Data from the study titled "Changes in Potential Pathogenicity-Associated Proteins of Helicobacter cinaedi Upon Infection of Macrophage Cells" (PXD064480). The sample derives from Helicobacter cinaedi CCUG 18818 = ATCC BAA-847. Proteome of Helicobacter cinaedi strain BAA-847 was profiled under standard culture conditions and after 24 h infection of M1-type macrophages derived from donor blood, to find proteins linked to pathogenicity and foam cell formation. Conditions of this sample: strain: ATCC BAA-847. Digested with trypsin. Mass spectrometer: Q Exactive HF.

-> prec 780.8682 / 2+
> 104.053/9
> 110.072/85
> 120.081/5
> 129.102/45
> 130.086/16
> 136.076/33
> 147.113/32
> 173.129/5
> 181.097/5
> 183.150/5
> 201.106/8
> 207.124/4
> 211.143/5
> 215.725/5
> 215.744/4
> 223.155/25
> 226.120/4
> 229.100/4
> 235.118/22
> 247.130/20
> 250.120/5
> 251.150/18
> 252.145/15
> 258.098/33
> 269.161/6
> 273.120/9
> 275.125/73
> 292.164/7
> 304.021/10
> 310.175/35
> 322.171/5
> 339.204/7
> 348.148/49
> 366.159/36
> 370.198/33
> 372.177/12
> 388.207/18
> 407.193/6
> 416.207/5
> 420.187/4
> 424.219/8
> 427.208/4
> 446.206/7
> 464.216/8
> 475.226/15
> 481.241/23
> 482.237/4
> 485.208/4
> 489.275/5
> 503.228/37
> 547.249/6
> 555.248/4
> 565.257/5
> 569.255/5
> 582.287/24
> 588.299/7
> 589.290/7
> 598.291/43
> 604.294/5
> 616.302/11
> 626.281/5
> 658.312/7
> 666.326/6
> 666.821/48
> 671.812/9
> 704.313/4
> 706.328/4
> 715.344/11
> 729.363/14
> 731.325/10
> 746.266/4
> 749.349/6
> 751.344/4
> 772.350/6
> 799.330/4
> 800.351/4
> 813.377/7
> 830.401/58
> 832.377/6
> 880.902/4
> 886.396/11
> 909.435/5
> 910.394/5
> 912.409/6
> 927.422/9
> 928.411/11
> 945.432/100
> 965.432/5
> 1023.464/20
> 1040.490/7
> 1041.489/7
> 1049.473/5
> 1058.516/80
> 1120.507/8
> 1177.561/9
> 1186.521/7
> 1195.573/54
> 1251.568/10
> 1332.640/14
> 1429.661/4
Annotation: y1 147.113, y2 310.175, y3 424.219, y4 481.241, y5 582.287, y6 729.363, y7 830.401, y8 945.432, y9 1058.516, y10 1195.573, y10²⁺ 598.291, y11 1332.640, y11²⁺ 666.821, y12²⁺ 715.344, b2 229.100, b3 366.159, b5 616.302, b6 731.325, b7 832.377, b10²⁺ 569.255, b11 1251.568, b11²⁺ 626.281, y1-H2O 129.102, y1-NH3 130.086, y2-H2O 292.164, y3-NH3 407.193, y4-NH3 464.216, y5-NH3 565.257, y7-NH3 813.377, y8-H2O 927.422, y8-NH3 928.411, y9-NH3 1041.489, y10-H2O 1177.561, y10-H2O²⁺ 589.290, y11-NH3²⁺ 658.312, b3-H2O 348.148, b4-H2O 485.208, a2 201.106, parent-NH3²⁺ 772.350, internal-PH-CO 207.124, internal-HI-CO 223.155, internal-PH 235.118, internal-HH-CO 247.130, internal-HI 251.150, internal-TGN 273.120, internal-HH 275.125, internal-PHH 372.177, internal-HHI 388.207, internal-FTGN 420.187, immonium M 104.053, immonium H 110.072, immonium F 120.081, immonium Y 136.076
Putative peptide: MPHHIN(deam)TFTGNYK - 0.99
Explained intensity: 76%
Bond coverage: 12 of 12
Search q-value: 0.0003
Protein match: Large ribosomal subunit protein bL32 (rpmF, A0AAI8QH40)
Residues the ladder does not order: none